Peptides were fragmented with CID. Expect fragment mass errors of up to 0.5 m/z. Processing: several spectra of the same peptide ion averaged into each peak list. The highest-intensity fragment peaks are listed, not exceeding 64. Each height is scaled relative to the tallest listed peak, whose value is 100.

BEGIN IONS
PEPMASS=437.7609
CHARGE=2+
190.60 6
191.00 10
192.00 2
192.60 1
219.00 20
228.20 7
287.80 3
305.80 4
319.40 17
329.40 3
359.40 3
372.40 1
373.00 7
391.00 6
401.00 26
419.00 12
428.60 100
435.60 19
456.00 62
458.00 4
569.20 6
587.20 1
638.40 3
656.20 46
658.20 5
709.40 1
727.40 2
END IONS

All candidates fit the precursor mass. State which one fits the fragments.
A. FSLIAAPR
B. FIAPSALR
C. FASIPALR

Option C. b and y ions with a match: 1 for A, 4 for B and 11 for C.

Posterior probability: 99%
Matched peaks: 191.00 is a2; 219.00 is b2; 305.80 is b3; 391.00 is a4; 401.00 is b4-H2O; 419.00 is b4; 428.60 is p-H2O++; 456.00 is y4; 587.20 is b6; 638.40 is y6-H2O; 656.20 is y6; 727.40 is y7